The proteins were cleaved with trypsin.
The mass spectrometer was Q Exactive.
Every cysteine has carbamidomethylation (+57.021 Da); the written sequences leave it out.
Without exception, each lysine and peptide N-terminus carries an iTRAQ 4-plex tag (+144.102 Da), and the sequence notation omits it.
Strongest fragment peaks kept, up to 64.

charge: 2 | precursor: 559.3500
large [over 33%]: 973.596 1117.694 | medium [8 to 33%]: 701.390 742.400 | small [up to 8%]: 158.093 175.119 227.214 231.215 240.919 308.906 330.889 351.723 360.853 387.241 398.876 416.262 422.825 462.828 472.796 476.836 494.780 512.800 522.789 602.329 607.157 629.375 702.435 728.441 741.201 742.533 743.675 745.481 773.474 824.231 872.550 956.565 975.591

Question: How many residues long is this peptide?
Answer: Its length is 8 residues.

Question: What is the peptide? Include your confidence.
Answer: KVGEAVAR (confidence 99%)

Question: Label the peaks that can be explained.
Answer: prec (1117.69); y7 (701.39); y1 (175.12); b4 (702.44); y6 (602.33); b4(2+) (351.72); b5 (773.47); b5(2+) (387.24); b6 (872.55); y1-17 (158.09); y4 (416.26); a5 (745.48)

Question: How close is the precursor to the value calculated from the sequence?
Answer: The m/z calculates to 559.3502, so the error is -0.4 ppm.

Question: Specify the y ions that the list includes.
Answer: y1, y4, y6 and y7.

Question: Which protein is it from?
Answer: Dihydrolipoyllysine-residue succinyltransferase component of 2-oxoglutarate dehydrogenase complex (sucB, A0AB74EBA8), residues 25 to 32 (not unique: other genes encoding it, 2).